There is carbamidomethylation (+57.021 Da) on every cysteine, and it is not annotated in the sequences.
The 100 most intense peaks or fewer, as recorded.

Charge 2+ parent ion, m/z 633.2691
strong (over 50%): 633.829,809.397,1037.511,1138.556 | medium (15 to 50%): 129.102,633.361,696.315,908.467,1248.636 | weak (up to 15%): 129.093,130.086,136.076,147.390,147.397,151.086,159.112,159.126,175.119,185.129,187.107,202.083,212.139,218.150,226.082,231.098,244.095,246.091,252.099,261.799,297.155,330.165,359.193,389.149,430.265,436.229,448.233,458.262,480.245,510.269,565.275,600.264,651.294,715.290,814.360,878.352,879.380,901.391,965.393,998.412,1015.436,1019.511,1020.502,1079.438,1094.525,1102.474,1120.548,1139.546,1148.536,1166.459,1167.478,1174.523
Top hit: VSNSYDM[+15.9949]FMR
Conf.: fair, 65%
Runners-up: VSNSYDMFM[+15.9949]R - speculative, 35%
Too few site-determining ions to place the modification firmly.
Precursor neutral mass: 1264.524 Da
Ion assignments (top candidate): imm(Y) = 136.076 | a2 = 159.112 | y1 = 175.119 | b2 = 187.107 | y4 = 600.264 | y5-64 = 651.294 | y5 = 715.290 | y6-64 = 814.360 | y6 = 878.352 | y7-64 = 901.391 | y7 = 965.393 | y8-64 = 1015.436 | y8 = 1079.438 | y9 = 1166.459

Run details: The study covers Spodoptera frugiperda and Trichoplusia ni. Sample conditions: strain: High Five; material: cells; extract: tryptic peptides, high pH reversed-phase prefractionated; method: MaxQuant Andromeda peak list, HCD FTMS. Digested with trypsin. Fragment m/z values are singly charged equivalents where a charge could be assigned, and as recorded otherwise.